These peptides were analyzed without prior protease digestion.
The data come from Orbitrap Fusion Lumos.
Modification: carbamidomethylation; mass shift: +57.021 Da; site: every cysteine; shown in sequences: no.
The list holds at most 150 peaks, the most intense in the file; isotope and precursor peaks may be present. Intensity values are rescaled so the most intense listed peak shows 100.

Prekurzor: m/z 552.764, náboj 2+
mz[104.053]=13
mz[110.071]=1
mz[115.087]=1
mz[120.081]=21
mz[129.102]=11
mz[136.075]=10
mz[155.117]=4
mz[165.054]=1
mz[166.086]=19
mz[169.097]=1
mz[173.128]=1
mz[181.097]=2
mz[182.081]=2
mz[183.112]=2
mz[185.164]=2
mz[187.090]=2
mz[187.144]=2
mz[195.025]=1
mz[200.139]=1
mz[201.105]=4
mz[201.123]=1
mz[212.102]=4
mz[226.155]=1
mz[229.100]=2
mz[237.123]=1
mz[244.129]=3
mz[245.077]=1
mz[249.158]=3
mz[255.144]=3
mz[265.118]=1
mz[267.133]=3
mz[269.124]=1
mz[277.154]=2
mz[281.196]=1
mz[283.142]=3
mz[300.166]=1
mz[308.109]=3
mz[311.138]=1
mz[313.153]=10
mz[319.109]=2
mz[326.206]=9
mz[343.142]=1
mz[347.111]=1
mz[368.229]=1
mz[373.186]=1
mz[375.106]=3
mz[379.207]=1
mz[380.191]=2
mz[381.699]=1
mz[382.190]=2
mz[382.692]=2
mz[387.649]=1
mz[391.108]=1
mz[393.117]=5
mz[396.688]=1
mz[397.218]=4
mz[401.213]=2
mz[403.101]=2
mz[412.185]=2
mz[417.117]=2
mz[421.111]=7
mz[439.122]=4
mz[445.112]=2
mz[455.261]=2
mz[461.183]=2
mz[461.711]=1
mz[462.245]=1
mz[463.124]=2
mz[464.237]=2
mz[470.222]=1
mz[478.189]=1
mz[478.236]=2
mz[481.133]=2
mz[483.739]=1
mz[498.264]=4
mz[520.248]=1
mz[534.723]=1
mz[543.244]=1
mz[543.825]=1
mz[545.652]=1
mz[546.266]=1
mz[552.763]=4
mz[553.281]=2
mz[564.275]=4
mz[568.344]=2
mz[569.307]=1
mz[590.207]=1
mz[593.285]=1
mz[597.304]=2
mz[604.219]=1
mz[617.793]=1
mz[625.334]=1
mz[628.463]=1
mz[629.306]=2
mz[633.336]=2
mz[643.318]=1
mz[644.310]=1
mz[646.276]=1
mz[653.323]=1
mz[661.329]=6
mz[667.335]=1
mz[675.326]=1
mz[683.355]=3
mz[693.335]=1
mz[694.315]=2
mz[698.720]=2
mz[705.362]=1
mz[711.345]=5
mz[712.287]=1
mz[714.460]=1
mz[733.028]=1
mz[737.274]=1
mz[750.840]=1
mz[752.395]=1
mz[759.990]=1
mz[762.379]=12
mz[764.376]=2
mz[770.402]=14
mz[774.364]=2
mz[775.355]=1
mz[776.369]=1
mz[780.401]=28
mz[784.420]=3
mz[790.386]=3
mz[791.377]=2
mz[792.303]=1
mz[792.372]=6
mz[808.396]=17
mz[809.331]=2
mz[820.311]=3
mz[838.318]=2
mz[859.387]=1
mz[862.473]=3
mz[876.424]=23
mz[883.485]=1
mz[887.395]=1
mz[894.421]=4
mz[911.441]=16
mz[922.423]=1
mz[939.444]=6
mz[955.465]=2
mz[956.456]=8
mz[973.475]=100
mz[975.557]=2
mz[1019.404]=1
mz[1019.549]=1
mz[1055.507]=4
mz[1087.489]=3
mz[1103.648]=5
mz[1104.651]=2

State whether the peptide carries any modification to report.
Nope.

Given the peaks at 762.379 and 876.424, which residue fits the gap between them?
Subtraction gives 114.045, which matches the residue mass of asparagine (N) (114.043).

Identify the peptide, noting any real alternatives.
MPNGKTYFF
Est. probability: 0.99

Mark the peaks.
104.053: imm. M
120.081: imm. F
136.075: imm. Y
166.086: y1
201.105: a2
212.102: int. PN
229.100: b2
237.123: int. TY-CO
265.118: int. TY
269.124: int. PNG
283.142: int. YF-CO
300.166: int. NGK
311.138: int. YF
313.153: y2
343.142: b3
373.186: y6-NH3^2
381.699: y6^2
396.688: b7^2
397.218: int. PNGK
401.213: int. NGKT
412.185: int. TYF
461.711: b8-NH3^2
470.222: b8^2
478.236: y8-H2O^2
498.264: int. PNGKT
552.763: precursor^2
629.306: b6
661.329: int. PNGKTY
705.362: y5
762.379: y6
764.376: a7
774.364: b7-H2O
792.372: b7
859.387: y7-NH3
876.424: y7
911.441: a8
939.444: b8
955.465: y8-H2O
956.456: y8-NH3
973.475: y8

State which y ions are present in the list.
y1, y2, y5, y6, y7 and y8.